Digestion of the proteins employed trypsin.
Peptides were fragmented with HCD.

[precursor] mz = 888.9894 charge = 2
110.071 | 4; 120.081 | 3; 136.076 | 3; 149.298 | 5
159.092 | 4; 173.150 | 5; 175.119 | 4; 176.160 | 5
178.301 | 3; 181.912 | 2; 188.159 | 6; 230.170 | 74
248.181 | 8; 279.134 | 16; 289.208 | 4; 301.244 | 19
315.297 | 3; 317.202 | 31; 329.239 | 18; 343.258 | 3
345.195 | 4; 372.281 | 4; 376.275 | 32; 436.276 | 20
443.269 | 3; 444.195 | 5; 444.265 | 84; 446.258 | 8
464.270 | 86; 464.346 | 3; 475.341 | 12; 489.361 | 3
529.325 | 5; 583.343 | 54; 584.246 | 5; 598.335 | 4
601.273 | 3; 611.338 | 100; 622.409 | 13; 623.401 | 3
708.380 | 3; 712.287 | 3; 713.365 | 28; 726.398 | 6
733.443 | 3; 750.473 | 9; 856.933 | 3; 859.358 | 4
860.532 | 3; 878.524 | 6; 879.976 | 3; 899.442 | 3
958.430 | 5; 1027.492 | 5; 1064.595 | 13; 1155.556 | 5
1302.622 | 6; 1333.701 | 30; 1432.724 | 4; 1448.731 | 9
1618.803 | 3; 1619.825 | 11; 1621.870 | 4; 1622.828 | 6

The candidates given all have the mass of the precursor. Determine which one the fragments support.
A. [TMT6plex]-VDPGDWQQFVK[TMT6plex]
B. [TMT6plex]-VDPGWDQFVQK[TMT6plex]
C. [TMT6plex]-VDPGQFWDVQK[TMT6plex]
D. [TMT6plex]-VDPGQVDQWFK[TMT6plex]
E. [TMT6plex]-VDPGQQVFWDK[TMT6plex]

A

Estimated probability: 0.99
Ion assignments:
120.081,imm(F)
159.092,imm(W)
230.170,tag ion
301.244,a1
329.239,b1
376.275,y1
444.265,b2
475.341,y2
584.246,internal-PGDWQ
598.335,b4
622.409,y3
713.365,b5
733.443,y4-NH3
750.473,y4
878.524,y5
879.976,parent-H2O++
899.442,b6
1027.492,b7
1064.595,y6
1155.556,b8
1302.622,b9
1333.701,y9
1448.731,y10